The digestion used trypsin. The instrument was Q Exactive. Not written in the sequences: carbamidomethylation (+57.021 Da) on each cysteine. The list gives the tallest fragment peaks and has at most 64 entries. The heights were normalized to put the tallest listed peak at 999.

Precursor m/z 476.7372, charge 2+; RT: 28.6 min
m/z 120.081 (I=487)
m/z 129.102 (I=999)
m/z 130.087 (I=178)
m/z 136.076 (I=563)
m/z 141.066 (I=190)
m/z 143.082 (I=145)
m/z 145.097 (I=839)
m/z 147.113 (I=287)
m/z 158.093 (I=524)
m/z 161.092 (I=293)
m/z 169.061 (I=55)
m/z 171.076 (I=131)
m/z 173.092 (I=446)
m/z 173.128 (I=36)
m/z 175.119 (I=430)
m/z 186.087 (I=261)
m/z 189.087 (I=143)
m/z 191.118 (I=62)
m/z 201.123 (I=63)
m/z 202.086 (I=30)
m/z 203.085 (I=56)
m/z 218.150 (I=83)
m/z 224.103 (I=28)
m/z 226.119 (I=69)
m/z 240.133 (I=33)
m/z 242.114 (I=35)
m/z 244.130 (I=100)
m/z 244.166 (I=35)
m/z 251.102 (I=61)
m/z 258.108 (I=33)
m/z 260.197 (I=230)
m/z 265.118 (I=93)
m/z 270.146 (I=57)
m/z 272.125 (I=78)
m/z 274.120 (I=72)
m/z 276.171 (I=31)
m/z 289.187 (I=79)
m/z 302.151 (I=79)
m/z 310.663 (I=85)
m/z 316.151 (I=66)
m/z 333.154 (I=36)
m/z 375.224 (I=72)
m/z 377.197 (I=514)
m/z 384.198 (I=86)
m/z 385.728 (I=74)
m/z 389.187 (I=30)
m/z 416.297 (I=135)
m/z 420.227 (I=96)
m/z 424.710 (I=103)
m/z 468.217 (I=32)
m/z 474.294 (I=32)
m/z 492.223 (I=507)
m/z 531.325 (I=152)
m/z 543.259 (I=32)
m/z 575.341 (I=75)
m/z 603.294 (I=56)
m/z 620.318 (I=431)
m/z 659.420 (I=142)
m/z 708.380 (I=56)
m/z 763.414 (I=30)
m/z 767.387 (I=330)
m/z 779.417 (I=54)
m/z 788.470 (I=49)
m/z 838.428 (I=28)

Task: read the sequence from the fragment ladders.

Precursor: m/z 476.7372; charge: 2+; neutral mass: 951.460 Da.

Take water plus a proton (19.018) as the start and read the y series from the C-terminus:
y1 175.119: +156.101 = R
y3 377.197: +202.078 = a gap consistent with A + M, or D + S, or T + T
y4 492.223: +115.026 = D
y5 620.318: +128.095 = K
y6 767.387: +147.069 = F
y7 838.428: +71.041 = A
Between the last y ion and the whole peptide (MH+): 114.04 = N

Series: b; read from: N-terminus; start: a proton (1.007):
b2 186.087: +185.080 = a gap consistent with A + N, or G + Q
b3 333.154: +147.067 = F

These singly charged ions give only part of the sequence: NAFKD{202.078}R.

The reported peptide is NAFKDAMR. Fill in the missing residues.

Gap 202.078 -> AM (202.078)
Calculated mass 951.460 Da; observed 951.460 Da.

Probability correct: 0.99
Fragment annotation: a2+ at 158.09, y3+ at 377.20, y4+ at 492.22, F immonium at 120.08, y5+ at 620.32, y1+ at 175.12, y6+ at 767.39, b2+ at 186.09, y6++ at 384.20, y5++ at 310.66, y5-NH3++ at 302.15, y5-NH3+ at 603.29, b2-NH3+ at 169.06, b3+ at 333.15, y7+ at 838.43
Likely interfering peptide: TSSTTVDLK (2+), giving y1+ at 147.11, b2+ at 189.09, y2+ at 260.20, y3+ at 375.22, y4+ at 474.29, y5+ at 575.34, y7+ at 763.41